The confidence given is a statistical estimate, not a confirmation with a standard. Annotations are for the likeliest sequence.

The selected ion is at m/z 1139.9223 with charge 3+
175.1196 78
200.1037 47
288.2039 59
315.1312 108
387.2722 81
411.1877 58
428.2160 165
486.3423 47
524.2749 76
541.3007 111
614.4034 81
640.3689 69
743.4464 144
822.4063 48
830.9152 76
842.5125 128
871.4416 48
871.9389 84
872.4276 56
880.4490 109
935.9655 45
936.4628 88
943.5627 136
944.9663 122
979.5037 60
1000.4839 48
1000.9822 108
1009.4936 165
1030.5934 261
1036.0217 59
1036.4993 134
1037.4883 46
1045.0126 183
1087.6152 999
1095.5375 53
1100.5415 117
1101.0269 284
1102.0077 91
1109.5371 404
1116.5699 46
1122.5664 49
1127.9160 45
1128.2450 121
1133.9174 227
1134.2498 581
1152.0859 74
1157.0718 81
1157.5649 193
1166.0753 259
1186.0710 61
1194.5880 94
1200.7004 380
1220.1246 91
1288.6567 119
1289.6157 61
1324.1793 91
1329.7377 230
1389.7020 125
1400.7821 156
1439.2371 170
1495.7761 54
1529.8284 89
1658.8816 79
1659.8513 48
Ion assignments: 1087.6152 y10, 1134.2498 precursor-17^3+, 1109.5371 b20^2+, 1200.7004 y11, 1101.0269 b20-17^2+, 1030.5934 y9, 1166.0753 b21^2+, 1329.7377 y12, 1133.9174 precursor-18^3+, 1157.5649 b21-17^2+, 1045.0126 b19^2+, 1439.2371 y26^2+, 428.2160 b4, 1009.4936 b18^2+, 1400.7821 y13, 743.4464 y6, 943.5627 y8, 1036.4993 b19-17^2+, 842.5125 y7, 1389.7020 y25^2+, 944.9663 b17^2+, 1288.6567 y23^2+, 541.3007 b5, 880.4490 b16^2+, 315.1312 b3, 1000.9822 b18-17^2+, 1194.5880 b22^2+, 1324.1793 y24^2+, 1220.1246 y22^2+, 1529.8284 y14, 936.4628 b17-17^2+, 871.9389 b16-17^2+, 1157.0718 b21-18^2+, 387.2722 y3, 614.4034 y5, 1658.8816 y15, 175.1196 y1, 524.2749 b5-17, 830.9152 b15^2+, 640.3689 b6, 1186.0710 b22-17^2+, 979.5037 b9, 288.2039 y2, 411.1877 b4-17, 1495.7761 y27^2+, 822.4063 b15-17^2+, 1000.4839 b18-18^2+, 871.4416 b16-18^2+, 486.3423 y4, 200.1037 b2, 1116.5699 b10, 935.9655 b17-18^2+
Ranking:
1) QADLIVMAHHTKEGEVEEAEIGSTVEQVVLR 98%
Modifications: none | Formula: C146H241N41O51S | Share of listed intensity explained: 90% | Cleavages seen: 25 of 30 | Species: Nitratidesulfovibrio vulgaris | Observed mass: 3416.745 Da | Order not shown by the fragments: Q1-A2, T11-E15

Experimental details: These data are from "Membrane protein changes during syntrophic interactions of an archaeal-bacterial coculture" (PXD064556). The study's record names Nitratidesulfovibrio vulgaris str. Hildenborough and Methanococcus maripaludis S2. Experimental condition: material: whole cells; medium: CCMA medium, anaerobic, 37 °C; time: stationary phase. Enzyme used for proteolysis: trypsin. The spectra come from Orbitrap Exploris 480, and fragmentation was by HCD.